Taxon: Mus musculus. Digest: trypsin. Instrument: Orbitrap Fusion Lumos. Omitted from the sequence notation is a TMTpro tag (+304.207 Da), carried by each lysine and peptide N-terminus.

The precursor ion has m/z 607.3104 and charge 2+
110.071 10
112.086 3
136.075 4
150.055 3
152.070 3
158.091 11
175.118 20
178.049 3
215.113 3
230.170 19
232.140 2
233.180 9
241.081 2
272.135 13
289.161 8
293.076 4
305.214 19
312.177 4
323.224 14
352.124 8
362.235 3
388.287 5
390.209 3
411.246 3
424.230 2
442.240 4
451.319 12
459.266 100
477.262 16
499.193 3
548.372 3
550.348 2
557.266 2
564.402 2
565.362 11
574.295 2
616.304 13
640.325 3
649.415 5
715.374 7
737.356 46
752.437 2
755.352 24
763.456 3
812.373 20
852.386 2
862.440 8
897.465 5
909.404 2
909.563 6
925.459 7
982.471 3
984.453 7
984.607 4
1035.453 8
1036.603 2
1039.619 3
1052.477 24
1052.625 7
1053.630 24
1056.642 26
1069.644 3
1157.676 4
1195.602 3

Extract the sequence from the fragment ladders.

From precursor m/z 607.3104 and charge 2+, the neutral mass comes to 1212.606 Da.

The y ladder begins at 19.018 (water plus a proton) and is read from the C-terminus:
y1 175.118: +156.100 = R
y2 232.140: +57.022 = G
y3 289.161: +57.021 = G
y5 459.266: +170.105 = perhaps A + V, or G + L/I (order unknown)
y6 574.295: +115.029 = D
y7 737.356: +163.061 = Y
y8 852.386: +115.030 = D
End of the y ladder to MH+: 361.23 = G with the terminal +304.21

Take a proton (1.007) as the start and read the b series from the N-terminus:
b1 362.235: +361.228 = G with the terminal +304.21
b2 477.262: +115.027 = D
b3 640.325: +163.063 = Y
b4 755.352: +115.027 = D
b5 812.373: +57.021 = G
b6 925.459: +113.086 = L/I
b7 982.471: +57.012 = G
MH+ minus water minus the last b ion: 213.13 = perhaps G + R (order unknown)

Assigned peptide GDYDGIGGR, theoretical mass 1212.606 Da. The masses do not tell L from I, so that choice is not read from the ladders.

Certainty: almost certain
Ion assignments: imm(R-NH3) (112.09); imm(Y) (136.08); y1-NH3 (158.09); y1 (175.12); y2-NH3 (215.11); y2 (232.14); y3-NH3 (272.14); y3 (289.16); intact tag (305.21); b1 (362.24); y5-NH3 (442.24); y5 (459.27); b2 (477.26); y6-NH3 (557.27); y6 (574.30); b3 (640.33); y7 (737.36); b4 (755.35); b5 (812.37); y8 (852.39); a6 (897.47); b6 (925.46); b7 (982.47)